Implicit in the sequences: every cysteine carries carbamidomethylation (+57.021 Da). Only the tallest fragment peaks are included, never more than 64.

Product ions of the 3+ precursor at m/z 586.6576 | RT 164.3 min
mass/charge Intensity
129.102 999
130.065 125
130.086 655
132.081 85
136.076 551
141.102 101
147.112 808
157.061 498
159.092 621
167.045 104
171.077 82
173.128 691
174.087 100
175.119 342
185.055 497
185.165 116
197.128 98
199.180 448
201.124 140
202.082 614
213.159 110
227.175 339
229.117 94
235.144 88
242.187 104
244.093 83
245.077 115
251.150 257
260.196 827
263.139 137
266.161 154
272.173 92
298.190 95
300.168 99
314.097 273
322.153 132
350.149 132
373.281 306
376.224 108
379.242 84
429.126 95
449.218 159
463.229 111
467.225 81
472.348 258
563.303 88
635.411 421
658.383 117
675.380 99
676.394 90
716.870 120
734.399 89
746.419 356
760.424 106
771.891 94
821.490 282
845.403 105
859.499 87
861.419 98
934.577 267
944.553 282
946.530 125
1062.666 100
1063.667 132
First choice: SNEDLHKLWYVLLK [99%]
Precursor error: -0.1 ppm
Intensity explained: 72%
Source protein: Large ribosomal subunit protein uL29m (MRPL47, Q9HD33)
Organism: Homo sapiens
Precursor neutral mass: 1756.951 Da
Residues whose order the peaks leave open: S1-N2, E3-H6
Interpreted peaks: 129.102 [y1-H2O], 130.086 [y1-NH3], 136.076 [imm. Y], 147.112 [y1], 159.092 [imm. W], 174.087 [a2], 185.055 [b2-NH3], 185.165 [internal VL-CO], 199.180 [internal LL-CO], 201.124 [internal DL-CO], 202.082 [b2], 213.159 [internal VL], 227.175 [internal LL], 229.117 [internal DL], 235.144 [internal YV-CO], 242.187 [y2-H2O], 244.093 [internal NE], 245.077 [internal ED], 251.150 [internal LH], 260.196 [y2], 263.139 [internal YV], 266.161 [internal HK], 272.173 [internal LW-CO], 300.168 [internal LW], 314.097 [b3-NH3], 322.153 [internal WY-CO], 350.149 [internal WY], 373.281 [y3], 376.224 [internal YVL], 379.242 [internal LHK], 429.126 [b4-NH3], 449.218 [internal WYV], 472.348 [y4], 635.411 [y5], 821.490 [y6], 934.577 [y7], 1062.666 [y8], 1063.667 [y8 M+1]

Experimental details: Sample source (organism): Homo sapiens. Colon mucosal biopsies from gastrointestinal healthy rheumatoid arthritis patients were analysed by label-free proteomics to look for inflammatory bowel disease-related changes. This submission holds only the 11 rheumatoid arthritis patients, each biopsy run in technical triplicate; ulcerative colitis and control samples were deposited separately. Conditions of this sample: material: colon mucosa biopsy; clinical group: rheumatoid arthritis, gastrointestinal healthy; method: label-free LC-MS/MS, Q Exactive Plus, positive DDA. The proteins had been digested by trypsin. The data were collected using HCD fragmentation.